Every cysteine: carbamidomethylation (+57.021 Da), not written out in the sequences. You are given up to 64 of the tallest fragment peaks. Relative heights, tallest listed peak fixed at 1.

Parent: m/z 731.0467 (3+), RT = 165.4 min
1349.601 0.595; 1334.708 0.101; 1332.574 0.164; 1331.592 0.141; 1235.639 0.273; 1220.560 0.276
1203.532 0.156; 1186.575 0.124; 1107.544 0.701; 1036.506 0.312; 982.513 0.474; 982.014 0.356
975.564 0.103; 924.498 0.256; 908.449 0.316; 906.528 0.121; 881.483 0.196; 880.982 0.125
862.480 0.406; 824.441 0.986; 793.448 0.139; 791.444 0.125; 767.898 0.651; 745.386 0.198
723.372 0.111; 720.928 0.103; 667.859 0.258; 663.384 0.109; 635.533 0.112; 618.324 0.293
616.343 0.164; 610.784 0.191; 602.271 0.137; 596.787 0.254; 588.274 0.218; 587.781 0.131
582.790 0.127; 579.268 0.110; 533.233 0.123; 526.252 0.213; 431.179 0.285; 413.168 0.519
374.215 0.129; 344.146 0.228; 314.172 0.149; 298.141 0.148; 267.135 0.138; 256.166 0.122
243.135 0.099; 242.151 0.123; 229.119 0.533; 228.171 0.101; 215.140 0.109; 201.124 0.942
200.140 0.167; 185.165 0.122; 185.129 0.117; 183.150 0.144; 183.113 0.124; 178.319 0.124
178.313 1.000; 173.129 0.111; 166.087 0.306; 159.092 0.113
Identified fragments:
- int. IA, 185.129
- int. KA, 200.140
- a2, 201.124
- int. EI-CO, 215.140
- int. VK, 228.171
- b2, 229.119
- int. EI, 243.135
- int. IAE, 314.172
- b3, 344.146
- y3, 374.215
- b4-H2O, 413.168
- b4, 431.179
- b5-H2O, 526.252
- y5, 616.343
- y10++, 618.324
- y11++, 667.859
- y12-H2O++, 723.372
- y6, 745.386
- y13++, 767.898
- y14++, 824.441
- y15++, 880.982
- y15++ 13C, 881.483
- y7, 908.449
- y16++, 924.498
- y17++, 982.014
- y17++ 13C, 982.513
- y8, 1036.506
- y9, 1107.544
- y10, 1235.639
- y11, 1334.708
ID: DLDSIIAEVKAQYEEIAQR
Estimated confidence: confident, 99%
Alternatives: none close
Modifications: none
Formula: C95H155N25O34
Observed mass: 2190.118 Da
Cleavage: one end was not made by the enzyme
Order taken from the database: D1-L2, A7-E8, E15-I16, A17-R19

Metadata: The sample material stems from Homo sapiens. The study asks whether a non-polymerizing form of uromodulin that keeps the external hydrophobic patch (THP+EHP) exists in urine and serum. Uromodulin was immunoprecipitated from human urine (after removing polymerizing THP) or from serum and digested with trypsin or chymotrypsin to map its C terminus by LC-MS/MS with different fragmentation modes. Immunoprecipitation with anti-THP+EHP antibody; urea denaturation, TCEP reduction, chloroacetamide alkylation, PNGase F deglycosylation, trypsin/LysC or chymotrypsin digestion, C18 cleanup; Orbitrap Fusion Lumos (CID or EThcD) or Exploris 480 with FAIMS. Experimental condition: method: Orbitrap Fusion Lumos, chymotrypsin digest, EThcD. Protein digestion was performed with chymotrypsin. For these spectra the fragmentation method was HCD.